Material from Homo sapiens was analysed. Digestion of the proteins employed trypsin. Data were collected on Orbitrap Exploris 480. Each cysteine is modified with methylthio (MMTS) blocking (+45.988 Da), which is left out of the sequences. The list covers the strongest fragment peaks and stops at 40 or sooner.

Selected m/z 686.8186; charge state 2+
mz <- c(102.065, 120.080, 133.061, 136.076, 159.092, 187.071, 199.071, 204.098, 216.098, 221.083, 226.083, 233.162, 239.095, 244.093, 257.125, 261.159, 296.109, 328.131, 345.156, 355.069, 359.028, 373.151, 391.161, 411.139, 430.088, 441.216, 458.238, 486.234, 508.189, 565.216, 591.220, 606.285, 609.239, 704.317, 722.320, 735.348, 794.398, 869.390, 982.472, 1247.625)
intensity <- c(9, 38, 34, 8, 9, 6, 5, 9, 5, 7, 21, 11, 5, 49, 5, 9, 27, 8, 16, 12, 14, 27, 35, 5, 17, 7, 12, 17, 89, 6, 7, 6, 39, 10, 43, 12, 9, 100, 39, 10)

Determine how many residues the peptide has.
Number of residues: 11.

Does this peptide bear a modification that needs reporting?
None to report.

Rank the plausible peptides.
1) ENFLFLTPDCK, 0.99

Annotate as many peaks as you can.
296.109 [y2], 411.139 [y3], 508.189 [y4], 609.239 [y5], 722.320 [y6], 869.390 [y7], 982.472 [y8], 244.093 [b2], 391.161 [b3], 591.220 [y5-H2O], 704.317 [y6-H2O], 226.083 [b2-H2O], 373.151 [b3-H2O], 486.234 [b4-H2O], 216.098 [a2], 261.159 [int(FL)], 120.080 [immonium F]

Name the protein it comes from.
Kininogen-1 (KNG1, P01042), residues 209 to 219.

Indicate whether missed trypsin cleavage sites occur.
There are none.

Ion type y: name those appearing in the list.
y2, y3, y4, y5, y6, y7 and y8.

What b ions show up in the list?
b2 and b3.